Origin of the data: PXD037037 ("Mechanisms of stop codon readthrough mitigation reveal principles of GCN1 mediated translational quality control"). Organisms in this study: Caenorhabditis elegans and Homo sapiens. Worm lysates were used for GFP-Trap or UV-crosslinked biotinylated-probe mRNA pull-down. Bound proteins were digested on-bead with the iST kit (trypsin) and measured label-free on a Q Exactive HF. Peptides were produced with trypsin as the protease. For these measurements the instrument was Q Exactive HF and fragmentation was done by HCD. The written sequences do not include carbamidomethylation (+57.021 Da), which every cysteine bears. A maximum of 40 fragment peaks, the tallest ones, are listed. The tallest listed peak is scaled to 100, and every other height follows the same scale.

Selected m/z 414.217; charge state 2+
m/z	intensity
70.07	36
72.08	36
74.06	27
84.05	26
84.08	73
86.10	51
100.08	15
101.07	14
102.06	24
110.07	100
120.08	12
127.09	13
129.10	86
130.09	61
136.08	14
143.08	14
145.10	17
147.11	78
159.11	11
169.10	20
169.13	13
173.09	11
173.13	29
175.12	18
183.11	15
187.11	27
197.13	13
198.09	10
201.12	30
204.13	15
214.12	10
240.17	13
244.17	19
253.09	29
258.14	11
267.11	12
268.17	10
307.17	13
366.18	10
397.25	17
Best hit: HDLVSEK [likely]
Explained peaks: imm. V (72.08), imm. E-H2O (84.05), imm. K-NH3 (84.08), imm. L/I (86.10), imm. E (102.06), imm. H (110.07), y(1)-H2O+ (129.10), y(1)-NH3+ (130.09), y(1)+ (147.11), b(2)+ (253.09), y(2)-H2O+ (258.14), b(3)+ (366.18)